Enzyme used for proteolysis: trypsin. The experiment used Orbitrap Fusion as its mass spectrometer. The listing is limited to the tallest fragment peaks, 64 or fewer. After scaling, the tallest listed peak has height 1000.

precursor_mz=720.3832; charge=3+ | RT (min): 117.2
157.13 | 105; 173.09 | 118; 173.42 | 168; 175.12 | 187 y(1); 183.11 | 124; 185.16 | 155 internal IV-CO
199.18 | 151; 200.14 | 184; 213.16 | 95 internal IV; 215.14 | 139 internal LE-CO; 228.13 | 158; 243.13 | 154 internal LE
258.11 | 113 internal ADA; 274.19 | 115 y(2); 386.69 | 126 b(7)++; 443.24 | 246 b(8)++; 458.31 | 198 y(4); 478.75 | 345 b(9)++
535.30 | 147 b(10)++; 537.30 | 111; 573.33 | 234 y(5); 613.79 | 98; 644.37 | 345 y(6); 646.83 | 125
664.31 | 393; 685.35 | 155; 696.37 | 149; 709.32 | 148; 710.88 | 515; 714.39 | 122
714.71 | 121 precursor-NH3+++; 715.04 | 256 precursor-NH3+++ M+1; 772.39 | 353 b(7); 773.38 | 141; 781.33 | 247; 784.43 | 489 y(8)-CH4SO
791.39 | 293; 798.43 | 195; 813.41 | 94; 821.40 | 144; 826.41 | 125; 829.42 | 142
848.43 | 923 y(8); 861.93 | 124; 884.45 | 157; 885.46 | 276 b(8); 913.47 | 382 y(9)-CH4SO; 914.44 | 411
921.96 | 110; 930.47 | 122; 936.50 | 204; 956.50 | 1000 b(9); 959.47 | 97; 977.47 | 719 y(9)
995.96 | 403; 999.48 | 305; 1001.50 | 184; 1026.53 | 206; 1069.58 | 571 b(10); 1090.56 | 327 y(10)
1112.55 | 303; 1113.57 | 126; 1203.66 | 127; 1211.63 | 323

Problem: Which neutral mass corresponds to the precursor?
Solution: The calculation (m/z − 1.00728) × 3 returns 2158.128 Da.

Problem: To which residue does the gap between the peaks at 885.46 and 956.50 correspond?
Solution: Gap 71.04: alanine (A), residue mass 71.04.

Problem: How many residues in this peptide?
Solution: It has 20 residues.

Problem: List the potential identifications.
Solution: SALKEDQLAILEGM(ox)ADAIVR
How sure: firm

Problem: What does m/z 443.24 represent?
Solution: Ion: b(8)++. m/z: 443.24. Corresponds to the first 8 residues (SALKEDQL), charge 2+.

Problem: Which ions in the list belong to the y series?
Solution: y1, y2, y4, y5, y6, y8, y9 and y10.

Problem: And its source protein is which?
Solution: FprA family A-type flavoprotein (WMQ36_29710, A0ABV1DFK8, Enterocloster hominis), residues 378 to 397.

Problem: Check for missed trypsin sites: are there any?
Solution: Uncut after K4; total 1.